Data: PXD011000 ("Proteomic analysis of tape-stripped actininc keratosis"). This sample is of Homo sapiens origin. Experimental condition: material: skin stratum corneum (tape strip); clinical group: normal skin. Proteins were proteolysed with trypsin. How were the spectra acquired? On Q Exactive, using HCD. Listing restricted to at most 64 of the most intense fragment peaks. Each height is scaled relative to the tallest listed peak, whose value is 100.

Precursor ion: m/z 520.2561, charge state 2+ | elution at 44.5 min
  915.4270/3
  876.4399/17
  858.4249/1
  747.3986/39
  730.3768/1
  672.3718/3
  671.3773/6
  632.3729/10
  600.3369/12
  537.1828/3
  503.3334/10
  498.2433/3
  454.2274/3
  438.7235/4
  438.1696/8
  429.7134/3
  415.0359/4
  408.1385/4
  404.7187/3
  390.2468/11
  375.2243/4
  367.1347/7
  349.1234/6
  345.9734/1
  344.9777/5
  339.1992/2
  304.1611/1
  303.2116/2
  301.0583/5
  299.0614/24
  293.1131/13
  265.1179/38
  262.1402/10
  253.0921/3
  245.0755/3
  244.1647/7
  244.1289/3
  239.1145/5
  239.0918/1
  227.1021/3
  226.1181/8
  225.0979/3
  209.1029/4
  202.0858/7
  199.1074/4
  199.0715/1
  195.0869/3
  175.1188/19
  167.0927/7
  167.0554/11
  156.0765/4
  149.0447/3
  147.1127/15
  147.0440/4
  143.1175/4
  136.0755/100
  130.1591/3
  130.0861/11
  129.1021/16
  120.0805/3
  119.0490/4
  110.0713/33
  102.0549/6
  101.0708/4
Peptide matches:
1. YEDEISKR (near certain, 99%)
Mods: none
Elemental formula: C44H70N12O17
Calculated mass: 1038.4982 Da
Mass error: -0.5 ppm
Intensity explained: 50%
Backbone bonds with an ion: 7 of 7
Organism: Homo sapiens
Observed mass: 1038.498 Da
Order not fixed by the main ion series: none
Fragment ions:
136.08 immonium Y
747.40 y6
265.12 a2
175.12 y1
876.44 y7
293.11 b2
390.25 y3
503.33 y4
632.37 y5
102.05 immonium E
408.14 b3
438.72 y7^2
245.08 internal-ED
537.18 b4
429.71 y7-H2O^2
303.21 y2
858.42 y7-H2O
730.38 y6-NH3